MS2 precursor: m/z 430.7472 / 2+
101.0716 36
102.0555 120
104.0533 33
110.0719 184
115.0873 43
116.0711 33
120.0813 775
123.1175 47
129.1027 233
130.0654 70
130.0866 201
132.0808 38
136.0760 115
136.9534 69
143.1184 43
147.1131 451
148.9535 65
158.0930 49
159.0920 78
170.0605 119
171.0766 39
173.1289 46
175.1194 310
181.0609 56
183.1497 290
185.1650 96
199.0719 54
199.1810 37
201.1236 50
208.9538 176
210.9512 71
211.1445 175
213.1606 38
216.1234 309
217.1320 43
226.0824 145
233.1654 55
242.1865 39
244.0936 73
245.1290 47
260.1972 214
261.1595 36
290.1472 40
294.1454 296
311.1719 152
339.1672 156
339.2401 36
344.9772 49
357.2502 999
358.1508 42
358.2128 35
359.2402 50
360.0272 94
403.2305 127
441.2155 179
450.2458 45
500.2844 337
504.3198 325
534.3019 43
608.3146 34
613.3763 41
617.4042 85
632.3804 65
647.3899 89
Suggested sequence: ENLFPLK
ID confidence: confident
Modified residues: none; Calculated monoisotopic mass: 859.4804 Da; Intensity explained: 53%; Cleavages seen: 5 of 6; From protein: RING-type domain-containing protein (Tb11.02.2470, Q385T2); Protein positions: 179-185; Organism: Trypanosoma brucei
Peaks accounted for: 102.06 a1, 120.08 immonium F, 129.10 y1-H2O, 130.09 y1-NH3, 147.11 y1, 183.15 internal-PL-CO, 211.14 internal-PL, 217.13 internal-FP-CO, 226.08 b2-H2O, 233.17 internal-LF-CO, 242.19 y2-H2O, 244.09 b2, 245.13 internal-FP, 260.20 y2, 261.16 internal-LF, 339.17 b3-H2O, 339.24 y3-H2O, 357.25 y3, 358.21 internal-LFP, 504.32 y4, 617.40 y5

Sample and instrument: Source species: Trypanosoma brucei. The study asks which proteins lie close to the flagellar tip protein CARP3, which is needed for social motility and tsetse fly salivary gland colonization in Trypanosoma brucei. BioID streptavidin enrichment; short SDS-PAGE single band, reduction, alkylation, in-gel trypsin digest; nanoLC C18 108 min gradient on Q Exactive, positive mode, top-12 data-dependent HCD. Experimental condition: material: cells; time: bloodstream form. Proteins were subjected to digestion with trypsin. Which instrument? Q Exactive. Fragment peaks have been charge-reduced to 1+ wherever their charge could be determined.